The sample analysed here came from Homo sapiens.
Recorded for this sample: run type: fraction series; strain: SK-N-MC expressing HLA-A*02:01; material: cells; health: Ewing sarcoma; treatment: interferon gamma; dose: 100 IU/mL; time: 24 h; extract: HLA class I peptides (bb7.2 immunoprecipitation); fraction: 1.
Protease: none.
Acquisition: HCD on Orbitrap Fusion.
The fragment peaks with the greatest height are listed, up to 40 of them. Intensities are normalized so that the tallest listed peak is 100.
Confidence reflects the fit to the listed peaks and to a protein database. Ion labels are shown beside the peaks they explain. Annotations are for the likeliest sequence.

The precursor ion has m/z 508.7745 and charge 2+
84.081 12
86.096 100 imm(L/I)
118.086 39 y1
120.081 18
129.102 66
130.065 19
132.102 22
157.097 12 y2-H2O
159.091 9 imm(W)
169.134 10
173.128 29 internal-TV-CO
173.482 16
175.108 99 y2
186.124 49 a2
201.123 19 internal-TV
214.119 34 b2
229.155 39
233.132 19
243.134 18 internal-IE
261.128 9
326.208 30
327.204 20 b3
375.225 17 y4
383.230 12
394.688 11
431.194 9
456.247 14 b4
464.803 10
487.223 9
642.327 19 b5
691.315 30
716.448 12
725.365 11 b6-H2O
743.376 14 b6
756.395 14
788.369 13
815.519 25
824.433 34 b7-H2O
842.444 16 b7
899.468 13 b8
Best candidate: NVIEWTVGV (99%)
Modifications: none | Formula: C47H73N11O14 | Calculated mass: 1015.5338 Da | Mass error: +0.6 ppm | Share of listed intensity explained: 58% | Cleavages seen: 7 of 8 | Protein match: Butyrophilin subfamily 2 member A1 (BTN2A1, Q7KYR7) | Observed mass: 1015.534 Da | Order not fixed by the main ion series: N1-V2